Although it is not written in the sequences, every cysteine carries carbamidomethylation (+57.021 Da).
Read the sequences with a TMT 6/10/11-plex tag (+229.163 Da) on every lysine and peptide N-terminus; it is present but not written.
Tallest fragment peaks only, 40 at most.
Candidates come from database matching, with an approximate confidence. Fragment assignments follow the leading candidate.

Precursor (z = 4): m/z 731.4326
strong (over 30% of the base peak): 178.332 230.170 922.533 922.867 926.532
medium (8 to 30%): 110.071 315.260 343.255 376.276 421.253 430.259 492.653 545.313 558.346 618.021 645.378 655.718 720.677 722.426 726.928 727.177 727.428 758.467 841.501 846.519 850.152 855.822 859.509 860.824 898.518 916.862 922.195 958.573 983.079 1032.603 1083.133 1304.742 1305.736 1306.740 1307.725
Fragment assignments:
y_1	376.276
y_6+++	492.653
y_8++	846.519
y_9++	926.532
y_9+++	618.021
y_10++	983.079
y_10+++	655.718
y_11++	1032.603
y_12++	1083.133
y_12+++	722.426
y_16+++	860.824
b_1	343.255
b_3	558.346
b_4	645.378
b_5	758.467
b_6	859.509
b_7	958.573
b_6-H2O	841.501
a_1	315.260
prec-H2O++++	726.928
prec-NH3++++	727.177
cleaved tag	230.170
prec-NH3++++ isotope	727.428
Peptide: ITNSLTVLCSEKQKQEK - very high, 99%
Elemental formula: C116[13C]16H228N28[15N]4O38S; Intensity explained: 57%; From protein: Eukaryotic translation initiation factor 3 subunit J (EIF3J, O75822); Location: 199-215; Taxon: Homo sapiens; Measured neutral mass: 2921.701 Da; Order not shown by the fragments: T2-N3, S10-E11, K12-E16

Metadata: Source organism: Homo sapiens. Conditions of this sample: material: cultured cells. The protease here was trypsin. Instrument: Orbitrap Fusion Lumos (fragmentation by HCD).